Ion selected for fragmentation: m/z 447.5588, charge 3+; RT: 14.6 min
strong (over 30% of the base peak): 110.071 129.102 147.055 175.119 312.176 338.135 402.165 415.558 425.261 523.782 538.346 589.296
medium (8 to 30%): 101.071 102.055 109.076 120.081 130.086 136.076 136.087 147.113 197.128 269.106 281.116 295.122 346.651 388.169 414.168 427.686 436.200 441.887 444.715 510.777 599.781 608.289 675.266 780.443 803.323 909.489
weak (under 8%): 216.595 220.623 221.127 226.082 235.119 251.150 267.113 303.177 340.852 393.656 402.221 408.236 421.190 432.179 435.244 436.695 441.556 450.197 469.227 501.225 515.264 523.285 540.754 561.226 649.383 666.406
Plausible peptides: {"(+26.02)-HMHENQIIHR": "medium"}
Neutral mass: 1339.655 Da
Matched peaks:
ion	m/z
imm(Q)	101.071
imm(E)	102.055
imm(H)	110.071
a1	136.087
y1	175.119
b3²⁺	216.595
internal IH	251.150
internal HE	267.113
internal MH	269.106
b4²⁺	281.116
b2	295.122
y2	312.176
b5²⁺	338.135
b6-NH3²⁺	393.656
b6²⁺	402.165
y3-NH3	408.236
b3-H2O	414.168
y3	425.261
b3	432.179
parent-H2O³⁺	441.556
parent-NH3³⁺	441.887
b7-NH3²⁺	450.197
y8²⁺	523.782
y4	538.346
b4	561.226
y9²⁺	589.296
y5-NH3	649.383
y5	666.406
b5	675.266
y6	780.443
b6	803.323
y7	909.489

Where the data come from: Sample details: run type: standard; material: synthetic tryptic peptide pool. Acquisition details: instrument Orbitrap Fusion ETD, fragmentation HCD. The sample consists of synthetic peptides.